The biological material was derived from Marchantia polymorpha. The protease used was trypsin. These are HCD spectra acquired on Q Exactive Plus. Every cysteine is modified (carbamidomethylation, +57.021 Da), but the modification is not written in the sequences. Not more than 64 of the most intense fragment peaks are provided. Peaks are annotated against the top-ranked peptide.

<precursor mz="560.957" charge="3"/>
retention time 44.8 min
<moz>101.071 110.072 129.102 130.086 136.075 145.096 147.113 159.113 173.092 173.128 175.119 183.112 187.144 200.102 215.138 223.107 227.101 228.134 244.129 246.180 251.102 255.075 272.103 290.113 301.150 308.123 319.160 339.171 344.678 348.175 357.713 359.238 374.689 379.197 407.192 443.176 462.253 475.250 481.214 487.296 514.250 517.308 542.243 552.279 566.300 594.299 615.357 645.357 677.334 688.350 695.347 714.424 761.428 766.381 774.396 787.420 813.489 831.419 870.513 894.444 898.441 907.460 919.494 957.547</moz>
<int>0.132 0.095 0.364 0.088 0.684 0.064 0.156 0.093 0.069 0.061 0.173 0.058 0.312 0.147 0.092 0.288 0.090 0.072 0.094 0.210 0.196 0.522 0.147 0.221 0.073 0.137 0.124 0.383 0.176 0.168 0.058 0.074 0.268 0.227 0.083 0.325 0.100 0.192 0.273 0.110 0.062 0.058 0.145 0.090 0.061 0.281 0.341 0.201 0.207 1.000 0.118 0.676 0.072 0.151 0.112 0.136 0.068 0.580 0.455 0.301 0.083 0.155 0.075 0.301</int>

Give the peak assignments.
y6 688.350
b7-H2O(2+) 339.171
y1-H2O 129.102
internal PETD 443.176
b9 894.444
b6 594.299
b5 481.214
b8-H2O(2+) 374.689
y2 246.180
b7-H2O 677.334
y6(2+) 344.678
b7(2+) 348.175
y1 147.113
b8 766.381
internal PETDV 542.243
y7 787.420
immonium Q 101.071
b7 695.347
y4 462.253
immonium H 110.072
y1-NH3 130.086
y8-NH3 898.441
internal TAQ 301.150
a6 566.300

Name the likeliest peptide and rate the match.
HSQGAITAQVPETDVK
Reliability: firm
Lower-ranked matches: -

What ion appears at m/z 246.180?
Peak m/z 246.180 -> y2: the last 2 residues (VK), charge 1+.